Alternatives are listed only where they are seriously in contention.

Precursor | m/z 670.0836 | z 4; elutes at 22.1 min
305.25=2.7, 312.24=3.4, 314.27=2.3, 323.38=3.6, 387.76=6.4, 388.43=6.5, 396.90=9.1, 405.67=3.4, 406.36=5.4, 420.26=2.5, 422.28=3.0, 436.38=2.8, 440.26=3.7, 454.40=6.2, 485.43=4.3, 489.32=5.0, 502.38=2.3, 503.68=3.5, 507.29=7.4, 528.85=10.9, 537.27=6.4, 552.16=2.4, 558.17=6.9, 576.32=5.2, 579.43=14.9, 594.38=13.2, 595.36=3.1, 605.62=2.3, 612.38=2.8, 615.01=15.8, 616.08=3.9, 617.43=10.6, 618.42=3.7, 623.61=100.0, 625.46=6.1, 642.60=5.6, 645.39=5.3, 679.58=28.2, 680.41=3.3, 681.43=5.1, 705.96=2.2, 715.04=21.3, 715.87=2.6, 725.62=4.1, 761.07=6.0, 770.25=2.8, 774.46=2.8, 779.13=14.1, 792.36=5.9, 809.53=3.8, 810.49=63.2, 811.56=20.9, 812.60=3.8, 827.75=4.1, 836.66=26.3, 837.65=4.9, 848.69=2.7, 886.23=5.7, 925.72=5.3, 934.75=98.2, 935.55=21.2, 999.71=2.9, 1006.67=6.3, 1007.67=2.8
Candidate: [iTRAQ8plex]-TTSSEPVDQAEATSK[iTRAQ8plex]DC[Carbamidomethyl]SR
Estimated confidence: firm, 99%
Mods: an iTRAQ 8-plex tag on the N-terminus, an iTRAQ 8-plex tag on K15 and carbamidomethylation on C17; Error: -2.6 ppm; Backbone bonds with an ion: 14 of 18; Measured neutral mass: 2676.305 Da; Stretches of unproven order: P6-V7, S14-K15, C17-R19
Peak labels: {"422.28": "y3", "537.27": "y4", "528.85": "y6 2+", "579.43": "y7 2+", "615.01": "y8 2+", "679.58": "y9 2+", "715.04": "y10 2+", "779.13": "y11 2+", "836.66": "y12 2+", "934.75": "y14 2+", "623.61": "y14 3+", "406.36": "b1", "507.29": "b2", "594.38": "b3", "681.43": "b4", "810.49": "b5", "1006.67": "b7", "489.32": "b2-H2O", "595.36": "b3 iso1", "1007.67": "b7 iso1"}

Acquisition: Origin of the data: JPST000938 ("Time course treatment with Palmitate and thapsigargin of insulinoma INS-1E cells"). The sample was taken from Rattus rattus. Conditions of this sample: material: INS-1E insulinoma cells; strain: INS-1E. Digest: trypsin. Precursors were fragmented using CID; instrument: LTQ Orbitrap Velos. Low-resolution MS/MS; allow 0.5 m/z on fragment masses.